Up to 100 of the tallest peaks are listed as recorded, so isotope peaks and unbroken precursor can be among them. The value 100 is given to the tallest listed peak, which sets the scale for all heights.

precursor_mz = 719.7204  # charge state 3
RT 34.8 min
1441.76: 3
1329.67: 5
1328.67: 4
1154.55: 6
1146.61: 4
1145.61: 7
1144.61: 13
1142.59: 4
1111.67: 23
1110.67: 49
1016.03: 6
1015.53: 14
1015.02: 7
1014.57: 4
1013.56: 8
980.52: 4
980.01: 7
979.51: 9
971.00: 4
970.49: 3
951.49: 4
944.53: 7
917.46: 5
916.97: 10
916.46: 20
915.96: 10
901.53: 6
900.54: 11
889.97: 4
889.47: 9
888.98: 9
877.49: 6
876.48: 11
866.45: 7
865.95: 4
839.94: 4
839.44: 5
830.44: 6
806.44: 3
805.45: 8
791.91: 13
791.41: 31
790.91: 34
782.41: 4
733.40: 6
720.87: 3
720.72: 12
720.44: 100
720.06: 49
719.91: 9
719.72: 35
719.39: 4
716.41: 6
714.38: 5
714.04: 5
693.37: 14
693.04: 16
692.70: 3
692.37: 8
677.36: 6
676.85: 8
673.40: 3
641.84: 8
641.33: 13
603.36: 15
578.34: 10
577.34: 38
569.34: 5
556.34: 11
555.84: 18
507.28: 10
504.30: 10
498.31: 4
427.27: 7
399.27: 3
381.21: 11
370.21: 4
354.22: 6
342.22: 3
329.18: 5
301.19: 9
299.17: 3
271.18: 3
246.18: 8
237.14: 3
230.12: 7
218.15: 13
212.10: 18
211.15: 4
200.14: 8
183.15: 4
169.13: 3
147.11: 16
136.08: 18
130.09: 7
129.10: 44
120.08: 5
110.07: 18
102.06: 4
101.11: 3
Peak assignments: 147.11 = y1 | 218.15 = y2 | 381.21 = y3 | 577.34 = y5 | 692.37 = y6 | 805.45 = y7 | 876.48 = y8 | 1013.56 = y9 | 507.28 = y9++ | 1142.59 = y10 | 1328.67 = y12 | 1441.76 = y13 | 830.44 = y15++ | 865.95 = y16++ | 979.51 = y19++ | 1015.02 = y20++ | 200.14 = b2 | 427.27 = b5 | 498.31 = b6 | 569.34 = b7 | 716.41 = b8 | 944.53 = b10 | 1144.61 = b12 | 641.33 = b13++ | 676.85 = b14++ | 733.40 = b15++ | 790.91 = b16++ | 839.44 = b17++ | 888.98 = b18++ | 970.49 = b19++ | 129.10 = y1-H2O | 130.09 = y1-NH3 | 782.41 = b16-NH3++ | 101.11 = a1 | 399.27 = a5 | 714.04 = parent-NH3+++ | 719.72 = parent+++ | 299.17 = int(AGGI) | 102.06 = immonium E | 110.07 = immonium H | 120.08 = immonium F | 136.08 = immonium Y | 578.34 = y5 13C | 641.84 = b13++ 13C | 677.36 = b14++ 13C | 714.38 = parent-NH3+++ 13C | 720.06 = parent+++ 13C | 791.41 = b16++ 13C | 791.91 = b16++ 13C2 | 839.94 = b17++ 13C | 866.45 = y16++ 13C | 877.49 = y8 13C | 971.00 = b19++ 13C | 980.01 = y19++ 13C | 1014.57 = y9 13C | 1145.61 = b12 13C | 1146.61 = b12 13C2 | 1329.67 = y12 13C
Candidate: KAGGIAAFIDAEHALDPVYAK
P(correct): 0.99
Could also be: none found
PTMs: none; Monoisotopic mass: 2156.1266 Da; Explained intensity: 56%; Peptide ends: one end was not made by the enzyme; Stretches of unproven order: G3-I5

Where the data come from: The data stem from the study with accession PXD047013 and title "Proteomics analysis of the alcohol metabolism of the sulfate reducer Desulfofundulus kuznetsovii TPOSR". The origin of the sample is Desulfofundulus sp. TPOSR. Sample details: strain: TPOSR (DSM 110707); genome: GCF_011393055.1; material: cells; treatment: methanol (20 mM) as electron donor; time: mid-exponential phase. The protease here was trypsin. Spectra from Orbitrap Exploris 480, fragmentation method HCD.